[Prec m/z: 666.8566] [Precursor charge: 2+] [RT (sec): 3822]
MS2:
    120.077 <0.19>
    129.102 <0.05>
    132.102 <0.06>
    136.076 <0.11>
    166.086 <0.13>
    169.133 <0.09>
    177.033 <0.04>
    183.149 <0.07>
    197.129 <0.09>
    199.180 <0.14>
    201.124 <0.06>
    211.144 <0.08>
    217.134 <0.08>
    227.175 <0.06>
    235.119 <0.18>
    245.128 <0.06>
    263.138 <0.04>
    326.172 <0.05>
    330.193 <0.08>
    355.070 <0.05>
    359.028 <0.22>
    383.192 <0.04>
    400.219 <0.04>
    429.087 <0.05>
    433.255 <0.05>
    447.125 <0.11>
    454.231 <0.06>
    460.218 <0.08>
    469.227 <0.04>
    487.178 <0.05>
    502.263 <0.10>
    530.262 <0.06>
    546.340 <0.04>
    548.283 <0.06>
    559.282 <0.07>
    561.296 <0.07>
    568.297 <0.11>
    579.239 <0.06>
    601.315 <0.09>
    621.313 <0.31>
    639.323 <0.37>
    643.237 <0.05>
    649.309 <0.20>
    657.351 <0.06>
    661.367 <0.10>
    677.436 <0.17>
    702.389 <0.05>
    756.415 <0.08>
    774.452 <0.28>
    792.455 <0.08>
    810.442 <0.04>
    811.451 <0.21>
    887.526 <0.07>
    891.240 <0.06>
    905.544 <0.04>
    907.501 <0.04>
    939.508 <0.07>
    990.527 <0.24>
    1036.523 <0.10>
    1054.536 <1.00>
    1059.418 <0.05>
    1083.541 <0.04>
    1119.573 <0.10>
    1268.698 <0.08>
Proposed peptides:
1) M[Oxidation]PSRLPIQDIF (near certain, 99%)
Elemental formula: C60H97N15O17S
Monoisotopic mass: 1331.6908 Da
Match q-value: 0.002
Protein: E3 ubiquitin-protein ligase MARCHF6 (MARCHF6, O60337)
Location: 69-79
Taxon: Homo sapiens
Order not shown by the fragments: M1-L5, P6-I7
Explained peaks: y1 166.09, internal PIQD 454.23, b5 601.32, b7 811.45, b8 939.51, b9-18 1036.52, b9 1054.54

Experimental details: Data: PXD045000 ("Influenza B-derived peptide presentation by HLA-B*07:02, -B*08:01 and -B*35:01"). Biological source: Homo sapiens. The sample: strain: C1R.B*35:01; material: B-lymphoblastoid cells; genotype: transfected with HLA-B*35:01; treatment: uninfected; extract: HLA class I peptides immunopurified with W6/32 antibody; fraction: pool 2. No enzymatic digestion preceded the measurement of these peptides. The data come from Q Exactive.